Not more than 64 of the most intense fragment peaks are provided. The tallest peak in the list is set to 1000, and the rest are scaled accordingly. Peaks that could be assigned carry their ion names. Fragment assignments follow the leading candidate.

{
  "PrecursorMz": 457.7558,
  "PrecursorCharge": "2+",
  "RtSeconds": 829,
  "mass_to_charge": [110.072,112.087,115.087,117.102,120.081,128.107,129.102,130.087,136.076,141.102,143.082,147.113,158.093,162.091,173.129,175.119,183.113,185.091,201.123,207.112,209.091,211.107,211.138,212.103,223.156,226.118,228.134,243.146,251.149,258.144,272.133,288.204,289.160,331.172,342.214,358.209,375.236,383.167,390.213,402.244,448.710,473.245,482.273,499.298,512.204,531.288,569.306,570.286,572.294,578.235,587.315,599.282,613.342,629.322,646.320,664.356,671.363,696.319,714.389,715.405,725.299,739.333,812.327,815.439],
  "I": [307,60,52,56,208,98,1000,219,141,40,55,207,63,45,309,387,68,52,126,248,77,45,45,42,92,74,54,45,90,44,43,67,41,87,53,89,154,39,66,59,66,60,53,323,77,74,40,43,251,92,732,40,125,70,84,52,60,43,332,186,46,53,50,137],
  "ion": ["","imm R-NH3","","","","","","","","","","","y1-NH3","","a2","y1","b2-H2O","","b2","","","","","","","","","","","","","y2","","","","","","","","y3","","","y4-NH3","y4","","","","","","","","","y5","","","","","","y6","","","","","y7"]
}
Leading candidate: VTTNPNLR
Confidence in the match: 0.99
Next best: nothing close
PTMs: none; Molecular formula: C38H67N13O13; Error: -1.2 ppm; Backbone bonds with an ion: 7 of 7; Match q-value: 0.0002; Source protein: Cyclic GMP-AMP phosphodiesterase SMPDL3A (SMPDL3A, Q92484); Location: 197-204; Taxon: Homo sapiens; Residues whose order the peaks leave open: none

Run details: The origin of the sample is Homo sapiens. Experimental condition: extract: 3-10 kDa ultrafiltration fraction. Peptides were generated by digestion with trypsin. Instrument and fragmentation method: Orbitrap Fusion Lumos, HCD.